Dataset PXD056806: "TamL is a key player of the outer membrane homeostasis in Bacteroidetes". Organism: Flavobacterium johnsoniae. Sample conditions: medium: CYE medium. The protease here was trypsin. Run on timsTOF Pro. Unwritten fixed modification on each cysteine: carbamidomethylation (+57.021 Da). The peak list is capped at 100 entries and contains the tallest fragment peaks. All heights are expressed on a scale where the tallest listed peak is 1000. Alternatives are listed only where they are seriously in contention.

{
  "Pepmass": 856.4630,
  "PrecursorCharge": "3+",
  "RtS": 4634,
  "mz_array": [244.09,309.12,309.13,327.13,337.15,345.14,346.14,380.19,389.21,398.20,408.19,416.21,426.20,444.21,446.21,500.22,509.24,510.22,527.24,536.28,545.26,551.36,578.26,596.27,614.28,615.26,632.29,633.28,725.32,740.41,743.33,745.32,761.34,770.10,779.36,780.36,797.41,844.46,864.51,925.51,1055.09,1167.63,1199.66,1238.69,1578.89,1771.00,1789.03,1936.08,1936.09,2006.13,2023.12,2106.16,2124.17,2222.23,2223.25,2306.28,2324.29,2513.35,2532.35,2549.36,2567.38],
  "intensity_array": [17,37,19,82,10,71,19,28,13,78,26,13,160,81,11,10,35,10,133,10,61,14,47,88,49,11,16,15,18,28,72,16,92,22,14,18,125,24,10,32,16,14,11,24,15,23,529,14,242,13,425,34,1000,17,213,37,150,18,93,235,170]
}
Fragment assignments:
ion	m/z
b2	244.09
b3-H2O	327.13
b3	345.14
y4	389.21
a4	416.21
b4-H2O	426.20
b4	444.21
b5-H2O	527.24
b5	545.26
b6-H2O	614.28
b6-NH3	615.26
b6	632.29
y14++	740.41
b7-H2O	761.34
b7	779.36
y8	797.41
y9	925.51
y11	1167.63
y15	1578.89
y17-H2O	1771.00
y17	1789.03
y18	1936.09
y19	2023.12
y20-H2O	2106.16
y20	2124.17
y21	2223.25
y22-H2O	2306.28
y22	2324.29
parent	2567.38
Sequence: ENTVTSFPLVQIAEIKPPVDANGK
Probability: 0.99
Theoretical neutral mass: 2566.3643 Da | Precursor error: +1.1 ppm | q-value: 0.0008 | Neutral mass: 2566.367 Da | Peptide ends: one end was not made by the enzyme